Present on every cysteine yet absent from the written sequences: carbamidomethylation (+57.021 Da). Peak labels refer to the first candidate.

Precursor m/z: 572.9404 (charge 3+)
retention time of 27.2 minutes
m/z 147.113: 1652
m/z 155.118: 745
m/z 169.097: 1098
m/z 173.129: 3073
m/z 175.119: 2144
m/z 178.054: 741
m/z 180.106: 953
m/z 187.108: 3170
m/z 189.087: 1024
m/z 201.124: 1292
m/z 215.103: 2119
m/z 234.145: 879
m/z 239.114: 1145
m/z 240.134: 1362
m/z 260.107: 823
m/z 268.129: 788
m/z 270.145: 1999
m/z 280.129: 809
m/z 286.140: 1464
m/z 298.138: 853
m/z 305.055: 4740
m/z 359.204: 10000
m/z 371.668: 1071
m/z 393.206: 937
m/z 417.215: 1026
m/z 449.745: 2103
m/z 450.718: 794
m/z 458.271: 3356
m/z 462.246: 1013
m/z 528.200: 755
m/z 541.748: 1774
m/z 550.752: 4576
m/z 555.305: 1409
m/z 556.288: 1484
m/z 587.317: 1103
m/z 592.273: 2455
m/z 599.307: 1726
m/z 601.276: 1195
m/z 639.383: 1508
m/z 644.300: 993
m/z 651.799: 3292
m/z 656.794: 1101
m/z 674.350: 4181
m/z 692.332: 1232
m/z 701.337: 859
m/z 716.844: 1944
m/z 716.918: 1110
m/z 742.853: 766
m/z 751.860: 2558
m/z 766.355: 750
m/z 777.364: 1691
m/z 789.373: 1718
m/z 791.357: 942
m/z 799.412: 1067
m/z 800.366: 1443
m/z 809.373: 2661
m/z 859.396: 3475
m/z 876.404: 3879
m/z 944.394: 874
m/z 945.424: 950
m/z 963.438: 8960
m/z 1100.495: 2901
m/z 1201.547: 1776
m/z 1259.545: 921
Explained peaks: 175.12 (y_1+ +R), 359.20 (y_3+ +PS), 180.11 (y_3++), 458.27 (y_4+ +V), 587.32 (y_5+ +E), 674.35 (y_6+ +S), 789.37 (y_7+ +D), 876.40 (y_8+ +S), 963.44 (y_9+ +S), 1100.50 (y_10+ +H), 550.75 (y_10++), 1201.55 (y_11+ +T), 601.28 (y_11++), 651.80 (y_12++ +T), 701.34 (y_13++ +V), 751.86 (y_14++ +T), 809.37 (y_15++ +S[Formyl]), 215.10 (b_2+ +VS[Formyl]), 1259.55 (b_12+), 945.42 (y_9-H2O+), 541.75 (y_10-H2O++), 592.27 (y_11-H2O++), 692.33 (y_13-H2O++), 742.85 (y_14-H2O++), 800.37 (y_15-H2O++), 298.14 (b_3-H2O+), 599.31 (b_6-H2O+), 187.11 (a_2+), 173.13 (int TV-CO), 201.12 (int TV), 239.11 (int TH)
What it could be:
  VS[Formyl]TVTTHSSDSEVPSR (prob. 75%)
  VST[Formyl]VTTHSSDSEVPSR (prob. 5%)
  [Formyl]-VSTVTTHSSDSEVPSR (prob. 5%)
Positional isomers that this scan does not fully resolve.
Protein's organism: Mus musculus; Precursor neutral mass: 1715.799 Da

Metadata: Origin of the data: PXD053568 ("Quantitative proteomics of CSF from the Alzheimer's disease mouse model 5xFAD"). Sample origin: Mus musculus. The sample: material: cerebrospinal fluid. Enzyme used for proteolysis: trypsin. Spectra were recorded on Q Exactive HF using HCD fragmentation.